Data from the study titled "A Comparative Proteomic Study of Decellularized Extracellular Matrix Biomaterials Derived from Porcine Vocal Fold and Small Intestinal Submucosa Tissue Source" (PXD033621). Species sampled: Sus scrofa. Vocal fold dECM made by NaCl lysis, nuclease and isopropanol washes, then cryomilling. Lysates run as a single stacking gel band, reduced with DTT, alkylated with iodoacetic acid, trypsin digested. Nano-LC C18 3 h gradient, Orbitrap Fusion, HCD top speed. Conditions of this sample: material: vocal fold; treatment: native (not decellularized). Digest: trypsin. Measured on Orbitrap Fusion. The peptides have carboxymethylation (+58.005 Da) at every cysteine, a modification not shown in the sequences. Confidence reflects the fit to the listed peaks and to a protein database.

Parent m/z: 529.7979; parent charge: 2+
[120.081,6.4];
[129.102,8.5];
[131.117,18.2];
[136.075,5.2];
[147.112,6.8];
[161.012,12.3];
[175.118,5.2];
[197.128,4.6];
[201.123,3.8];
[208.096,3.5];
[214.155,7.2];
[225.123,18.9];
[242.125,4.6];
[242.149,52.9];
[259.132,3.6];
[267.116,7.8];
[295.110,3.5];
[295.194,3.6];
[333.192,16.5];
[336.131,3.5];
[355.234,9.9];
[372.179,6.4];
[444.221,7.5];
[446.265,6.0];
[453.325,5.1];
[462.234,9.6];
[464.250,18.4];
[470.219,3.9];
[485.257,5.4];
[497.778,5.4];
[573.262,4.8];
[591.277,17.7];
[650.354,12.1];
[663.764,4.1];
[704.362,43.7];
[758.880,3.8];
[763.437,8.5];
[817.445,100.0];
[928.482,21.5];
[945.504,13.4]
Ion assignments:
- y1 +K, 147.112
- y2 +W, 333.192
- y3 +E, 462.234
- y4 +E, 591.277
- y5 +L, 704.362
- y6 +I, 817.445
- y7 +Q, 945.504
- b2 +IQ, 242.149
- b3 +I, 355.234
- y1-H2O, 129.102
- y3-H2O, 444.221
- y4-H2O, 573.262
- y7-NH3, 928.482
- y7-H2O^2, 464.250
- b2-NH3, 225.123
- a2, 214.155
- internal-LEE, 372.179
- internal-ILEE, 485.257
Putative peptide: IQILEEWK
Est. probability: 0.99
Not ruled out: none in contention
Elemental formula: C50H79N11O14; Error: +0.4 ppm; Share of listed intensity explained: 73%; Stretches of unproven order: none